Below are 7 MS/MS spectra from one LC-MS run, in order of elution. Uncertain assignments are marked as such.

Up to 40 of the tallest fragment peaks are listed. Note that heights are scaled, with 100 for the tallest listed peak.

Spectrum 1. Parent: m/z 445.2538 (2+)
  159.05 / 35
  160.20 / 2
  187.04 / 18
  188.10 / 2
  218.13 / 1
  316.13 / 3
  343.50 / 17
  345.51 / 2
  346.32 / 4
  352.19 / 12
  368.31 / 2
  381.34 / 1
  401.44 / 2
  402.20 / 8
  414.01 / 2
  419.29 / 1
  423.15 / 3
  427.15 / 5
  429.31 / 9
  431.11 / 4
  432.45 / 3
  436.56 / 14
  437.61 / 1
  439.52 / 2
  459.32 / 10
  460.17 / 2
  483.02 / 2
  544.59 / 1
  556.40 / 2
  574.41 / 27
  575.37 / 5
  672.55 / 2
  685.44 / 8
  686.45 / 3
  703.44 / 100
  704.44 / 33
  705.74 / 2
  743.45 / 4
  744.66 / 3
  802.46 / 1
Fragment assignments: 159.05: a2 | 187.04: b2 | 218.13: y2 | 316.13: b3 | 343.50: y6-18(2+) | 346.32: y3 | 352.19: y6(2+) | 431.11: b4 | 436.56: precursor-18(2+) | 459.32: y4 | 460.17: y4 13C | 556.40: y5-18 | 574.41: y5 | 575.37: y5 13C | 685.44: y6-18 | 703.44: y6 | 704.44: y6 13C | 743.45: b7
Best match: SVEDIKAK (prob. 95%)
Explained intensity: 83%
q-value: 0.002
Peptide ends: one end was not made by the enzyme

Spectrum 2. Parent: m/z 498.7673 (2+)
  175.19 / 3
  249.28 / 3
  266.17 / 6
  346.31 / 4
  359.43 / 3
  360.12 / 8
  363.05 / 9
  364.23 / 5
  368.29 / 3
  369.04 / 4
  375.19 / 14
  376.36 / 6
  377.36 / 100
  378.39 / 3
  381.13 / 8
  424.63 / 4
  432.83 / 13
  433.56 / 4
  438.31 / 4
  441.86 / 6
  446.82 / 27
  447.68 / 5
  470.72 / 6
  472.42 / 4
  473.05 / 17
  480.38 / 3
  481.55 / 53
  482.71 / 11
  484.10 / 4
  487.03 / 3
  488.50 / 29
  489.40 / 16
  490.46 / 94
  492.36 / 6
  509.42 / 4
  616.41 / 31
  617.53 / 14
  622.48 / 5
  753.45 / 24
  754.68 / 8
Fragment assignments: 175.19: y1 | 363.05: b3-18 | 375.19: y3 | 377.36: y6(2+) | 381.13: b3 | 432.83: y7-18(2+) | 441.86: y7(2+) | 488.50: y4 | 492.36: b4-17 | 509.42: b4 | 616.41: y5 | 617.53: y5 13C | 622.48: b5 | 753.45: y6
Best match: NEHQLSLR (prob. 99%)
Explained intensity: 47%
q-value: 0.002
Peptide ends: one end was not made by the enzyme

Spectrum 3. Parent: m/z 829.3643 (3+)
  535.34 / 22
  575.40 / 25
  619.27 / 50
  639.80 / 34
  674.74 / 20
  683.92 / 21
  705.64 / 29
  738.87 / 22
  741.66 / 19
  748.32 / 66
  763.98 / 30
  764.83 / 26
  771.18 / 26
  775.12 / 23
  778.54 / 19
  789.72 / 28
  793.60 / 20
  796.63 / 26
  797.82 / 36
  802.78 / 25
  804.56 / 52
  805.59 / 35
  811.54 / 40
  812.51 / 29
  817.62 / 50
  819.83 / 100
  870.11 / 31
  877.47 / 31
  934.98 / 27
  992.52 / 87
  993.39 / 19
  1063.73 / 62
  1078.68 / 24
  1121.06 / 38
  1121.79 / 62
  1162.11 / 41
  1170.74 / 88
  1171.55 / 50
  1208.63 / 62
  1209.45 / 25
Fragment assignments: 535.34: b5 | 575.40: b11(2+) | 619.27: y5 | 639.80: b12(2+) | 705.64: b7 | 738.87: b14-18(2+) | 748.32: y6 or b14(2+) | 796.63: b15-18(2+) | 870.11: b16(2+) | 877.47: y7 | 992.52: y8 | 993.39: y8 13C | 1063.73: b19(2+) | 1078.68: b10 | 1121.06: b20(2+) | 1170.74: b21(2+) | 1208.63: y10 | 1209.45: y10 13C
Best match: GQHLVAVEEDAESEDEEEEDVK (prob. 99%)
Explained intensity: 49%
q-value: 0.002
Peptide ends: one end was not made by the enzyme

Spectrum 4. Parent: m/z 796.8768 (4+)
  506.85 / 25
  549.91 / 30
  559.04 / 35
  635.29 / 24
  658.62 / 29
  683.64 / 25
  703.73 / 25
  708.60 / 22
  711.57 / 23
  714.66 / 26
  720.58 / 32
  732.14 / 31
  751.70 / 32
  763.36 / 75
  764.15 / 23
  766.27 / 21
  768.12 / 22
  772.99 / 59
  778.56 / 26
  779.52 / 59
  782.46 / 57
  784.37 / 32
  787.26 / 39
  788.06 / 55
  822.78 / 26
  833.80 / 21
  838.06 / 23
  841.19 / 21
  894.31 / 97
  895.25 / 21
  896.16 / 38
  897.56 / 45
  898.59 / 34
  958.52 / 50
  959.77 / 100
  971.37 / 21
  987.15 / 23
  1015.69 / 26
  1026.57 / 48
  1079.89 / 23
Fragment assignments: 635.29: y7 | 658.62: b16(3+) | 763.36: b19(3+) | 782.46: y8 | 894.31: b14(2+) | 897.56: y9 | 898.59: y9 13C | 958.52: b15(2+) | 987.15: b16(2+) | 1015.69: b17(2+) | 1026.57: y10 | 1079.89: b18(2+)
Best match: M(ox)RLEKEIETYHNLLEGGQEDFESSGAGK isolated at M+1 (prob. 85%)
Explained intensity: 37%

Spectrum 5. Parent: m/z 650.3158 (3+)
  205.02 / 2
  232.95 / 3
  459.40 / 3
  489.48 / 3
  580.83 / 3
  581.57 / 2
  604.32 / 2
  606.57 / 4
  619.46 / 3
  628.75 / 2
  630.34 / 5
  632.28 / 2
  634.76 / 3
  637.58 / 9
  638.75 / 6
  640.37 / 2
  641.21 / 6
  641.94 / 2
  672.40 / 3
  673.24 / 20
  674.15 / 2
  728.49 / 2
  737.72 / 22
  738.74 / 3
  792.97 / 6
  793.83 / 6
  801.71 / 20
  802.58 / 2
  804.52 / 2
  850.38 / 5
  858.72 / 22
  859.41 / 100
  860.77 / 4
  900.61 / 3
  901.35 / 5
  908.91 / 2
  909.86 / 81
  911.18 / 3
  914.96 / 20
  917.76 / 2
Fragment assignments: 205.02: a2 | 232.95: b2 | 489.48: y3 | 580.83: y8(2+) | 637.58: y9(2+) | 673.24: y10(2+) | 737.72: y11(2+) | 801.71: y12(2+) | 804.52: y5 | 859.41: y13(2+) | 909.86: y14(2+)
Best match: MTDQEAIQDLWQ(deam)WRK (prob. 90%)
Explained intensity: 67%
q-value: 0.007

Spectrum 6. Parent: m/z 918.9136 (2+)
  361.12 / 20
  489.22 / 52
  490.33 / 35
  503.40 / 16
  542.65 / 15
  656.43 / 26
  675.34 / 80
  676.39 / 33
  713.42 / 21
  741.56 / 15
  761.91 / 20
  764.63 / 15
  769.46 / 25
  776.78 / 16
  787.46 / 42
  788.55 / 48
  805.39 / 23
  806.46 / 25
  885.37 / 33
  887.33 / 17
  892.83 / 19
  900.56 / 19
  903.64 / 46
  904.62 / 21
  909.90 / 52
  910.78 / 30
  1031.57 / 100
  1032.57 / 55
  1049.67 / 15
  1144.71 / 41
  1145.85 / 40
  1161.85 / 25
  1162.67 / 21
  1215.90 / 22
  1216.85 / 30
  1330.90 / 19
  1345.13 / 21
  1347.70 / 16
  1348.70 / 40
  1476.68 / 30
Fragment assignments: 361.12: y2 | 489.22: y3 | 675.34: y4 or b6-18 | 788.55: y5 | 806.46: b7 | 903.64: y6 | 904.62: y6 13C | 909.90: precursor-18(2+) | 1031.57: y7 | 1032.57: y7 13C | 1049.67: b9 | 1144.71: y8 | 1215.90: y9 | 1348.70: b11 | 1476.68: b12
Best match: M(ox)TDQ(deam)EAIQDLWQWR (prob. 60%); or M(ox)TDQEAIQ(deam)DLWQWR (prob. 25%); or M(ox)TDQEAIQDLWQWR isolated at M+1 (prob. 5%)

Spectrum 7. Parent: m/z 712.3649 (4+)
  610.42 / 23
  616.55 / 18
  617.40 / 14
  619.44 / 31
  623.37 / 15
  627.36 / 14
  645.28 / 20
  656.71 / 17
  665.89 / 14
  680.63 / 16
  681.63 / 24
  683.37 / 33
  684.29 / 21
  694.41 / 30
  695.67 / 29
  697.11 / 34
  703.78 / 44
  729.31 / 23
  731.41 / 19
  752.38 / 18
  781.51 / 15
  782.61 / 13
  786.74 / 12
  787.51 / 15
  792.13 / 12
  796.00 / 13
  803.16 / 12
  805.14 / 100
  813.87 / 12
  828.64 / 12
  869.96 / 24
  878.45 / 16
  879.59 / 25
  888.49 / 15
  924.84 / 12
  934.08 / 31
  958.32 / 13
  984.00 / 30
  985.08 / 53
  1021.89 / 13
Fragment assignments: 619.44: b11(2+) | 683.37: b6 | 731.41: y12(2+) | 805.14: y13(2+) | 879.59: b8 | 984.00: y16(2+)
Best match: VREQLGPVTQEFWDNLEKETASLR isolated at M+1 (prob. 50%)

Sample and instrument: Sample species: Homo sapiens. Enzyme used for proteolysis: trypsin. Acquired on LTQ Orbitrap Velos with CID. Fragments were measured at unit resolution, so match them within 0.5 m/z.